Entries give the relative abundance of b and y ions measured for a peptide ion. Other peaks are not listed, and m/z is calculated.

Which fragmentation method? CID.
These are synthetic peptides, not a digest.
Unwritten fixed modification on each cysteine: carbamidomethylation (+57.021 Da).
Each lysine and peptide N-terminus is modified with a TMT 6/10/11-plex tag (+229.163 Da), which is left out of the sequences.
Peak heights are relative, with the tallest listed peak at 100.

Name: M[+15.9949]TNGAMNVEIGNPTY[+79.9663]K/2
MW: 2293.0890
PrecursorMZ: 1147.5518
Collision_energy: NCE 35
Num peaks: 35
376.276 20 y1+
377.206 4 b1+
478.253 6 b2+
592.296 3 b3+
615.802 4 y8++
619.305 15 y2+
649.318 8 b4+
665.336 1 y9++
720.353 10 y3+
722.358 3 y10++
787.879 8 y11++
817.406 100 y4+
823.397 1 y12++
851.395 15 b6+
851.907 5 y13++
908.929 8 y14++
931.449 20 y5+
965.438 19 b7+
988.470 92 y6+
1064.507 30 b8+
1101.554 70 y7+
1193.549 29 b9+
1230.597 9 y8+
1306.633 46 b10+
1329.665 24 y9+
1363.655 11 b11+
1443.708 18 y10+
1477.698 43 b12+
1574.749 14 y11+
1645.786 4 y12+
1675.798 3 b14+
1702.807 9 y13+
1816.850 3 y14+
1917.898 8 y15+
1918.828 10 b15+

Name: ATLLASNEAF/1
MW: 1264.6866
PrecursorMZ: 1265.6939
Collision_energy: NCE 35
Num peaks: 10
402.255 7 b2+
515.339 23 b3+
628.423 40 b4+
699.460 44 b5+
786.492 21 b6+
864.446 3 y8+
900.535 21 b7+
965.494 2 y9+
1029.578 91 b8+
1100.615 100 b9+

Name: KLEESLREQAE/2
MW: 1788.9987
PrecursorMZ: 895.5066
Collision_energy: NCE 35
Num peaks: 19
523.318 10 b5++
579.860 10 b6++
587.428 35 b1+
632.300 10 y5+
657.911 25 b7++
700.512 22 b2+
722.432 55 b8++
745.384 10 y6+
786.461 49 b9++
821.980 100 b10++
829.555 51 b3+
832.416 61 y7+
958.597 49 b4+
961.458 43 y8+
1045.629 10 b5+
1090.501 18 y9+
1158.714 10 b6+
1203.585 43 y10+
1314.815 2 b7+

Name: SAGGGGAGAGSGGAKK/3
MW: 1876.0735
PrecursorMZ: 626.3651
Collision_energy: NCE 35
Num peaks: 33
317.202 6 b1+
367.270 4 y2++
376.276 12 y1+
388.239 6 b2+
402.789 3 y3++
431.300 6 y4++
445.261 3 b3+
459.810 6 y5++
502.282 2 b4+
503.326 5 y6++
531.837 14 y7++
559.304 4 b5+
567.356 6 y8++
595.867 21 y9++
616.325 12 b6+
659.896 4 y11++
687.362 3 b7+
688.407 5 y12++
716.917 4 y13++
733.534 5 y2+
744.384 7 b8+
745.428 23 y14++
751.410 13 b15++
780.947 10 y15++
804.571 2 y3+
815.421 11 b9+
861.592 100 y4+
872.442 2 b10+
918.614 4 y5+
959.474 2 b11+
1005.646 2 y6+
1016.496 2 b12+
1062.667 2 y7+

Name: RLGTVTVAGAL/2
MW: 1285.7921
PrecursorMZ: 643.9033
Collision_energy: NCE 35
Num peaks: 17
203.139 1 y2+
331.198 1 y4+
378.750 1 b5++
386.271 2 b1+
429.274 8 b6++
430.266 4 y5+
478.808 24 b7++
514.327 44 b8++
542.837 100 b9++
556.377 2 b3+
578.356 91 b10++
756.493 4 b5+
857.541 5 b6+
956.609 9 b7+
1027.646 7 b8+
1084.668 6 b9+
1155.705 2 b10+

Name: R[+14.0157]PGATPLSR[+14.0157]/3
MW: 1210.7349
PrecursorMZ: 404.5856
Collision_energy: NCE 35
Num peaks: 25
189.135 32 y1+
200.647 19 b1++
243.655 46 y4++
249.174 9 b2++
276.167 17 y2+
277.684 7 b3++
294.179 11 y5++
313.203 15 b4++
329.698 3 y6++
358.208 10 y7++
363.727 39 b5++
389.251 41 y3+
412.253 8 b6++
468.795 73 b7++
486.303 100 y4+
497.340 12 b2+
512.311 62 b8++
554.361 1 b3+
587.351 14 y5+
625.398 2 b4+
658.388 3 y6+
715.410 2 y7+
726.446 6 b5+
812.462 10 y8+
936.583 3 b7+

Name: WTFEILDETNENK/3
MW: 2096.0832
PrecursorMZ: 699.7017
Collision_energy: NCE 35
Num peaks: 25
310.184 2 y3++
367.206 9 y4++
376.276 75 y1+
416.250 13 b1+
417.730 15 y5++
482.251 5 y6++
490.319 100 y2+
517.297 4 b2+
539.764 5 y7++
596.306 5 y8++
619.361 45 y3+
652.848 16 y9++
664.366 22 b3+
717.370 11 y10++
733.404 35 y4+
790.904 5 y11++
793.408 35 b4+
834.452 13 y5+
906.492 65 b5+
963.494 5 y6+
1019.576 51 b6+
1078.521 7 y7+
1134.603 15 b7+
1263.646 13 b8+
1364.694 7 b9+

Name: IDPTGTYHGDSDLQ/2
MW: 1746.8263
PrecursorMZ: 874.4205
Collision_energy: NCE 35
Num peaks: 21
343.254 4 b1+
458.281 50 b2+
557.790 5 b8++
586.301 5 b9++
634.268 2 y6+
643.814 22 b10++
656.382 3 b4+
687.330 6 b11++
713.403 3 b5+
744.844 100 b12++
771.327 8 y7+
801.386 53 b13++
814.451 6 b6+
934.390 3 y8+
977.514 16 b7+
1092.459 2 y10+
1114.573 16 b8+
1171.594 1 b9+
1286.621 2 b10+
1290.560 24 y12+
1405.587 2 y13+

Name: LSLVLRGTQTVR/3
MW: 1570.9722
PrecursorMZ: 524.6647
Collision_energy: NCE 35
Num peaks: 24
175.119 28 y1+
188.121 1 y3++
274.187 6 y2+
343.254 9 b1+
375.235 7 y3+
409.236 4 y7++
430.286 13 b2+
456.316 39 b6++
465.778 4 y8++
484.826 8 b7++
503.294 16 y4+
515.312 9 y9++
535.350 10 b8++
543.370 51 b3+
571.854 3 y10++
599.379 30 b9++
604.341 10 y5+
615.370 39 y11++
642.439 68 b4+
649.903 73 b10++
661.363 63 y6+
699.438 100 b11++
755.523 16 b5+
1298.799 2 b10+

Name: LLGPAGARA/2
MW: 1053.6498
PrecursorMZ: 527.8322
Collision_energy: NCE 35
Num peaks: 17
187.611 1 y4++
246.156 2 y2+
300.167 2 y7++
317.193 1 y3+
343.254 76 b1+
374.215 4 y4+
445.252 2 y5+
456.338 60 b2+
483.308 90 b8++
513.360 41 b3+
542.305 24 y6+
599.326 85 y7+
610.413 3 b4+
681.450 40 b5+
712.410 100 y8+
738.471 30 b6+
809.508 31 b7+

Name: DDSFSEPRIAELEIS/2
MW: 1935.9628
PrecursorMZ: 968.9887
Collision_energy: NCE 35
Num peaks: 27
345.197 7 b1+
460.224 22 b2+
461.261 6 y4+
547.256 4 b3+
582.280 3 b8++
638.822 2 b9++
674.341 4 b10++
694.325 6 b4+
695.864 3 y12++
739.380 24 y13++
774.424 2 y7+
781.357 11 b5+
795.404 12 b12++
796.894 4 y14++
859.925 100 b13++
910.399 58 b6+
916.467 56 b14++
930.525 3 y8+
1027.578 68 y9+
1156.621 2 y10+
1163.553 1 b8+
1243.653 4 y11+
1390.721 3 y12+
1476.717 2 b11+
1477.753 18 y13+
1592.780 5 y14+
1718.844 1 b13+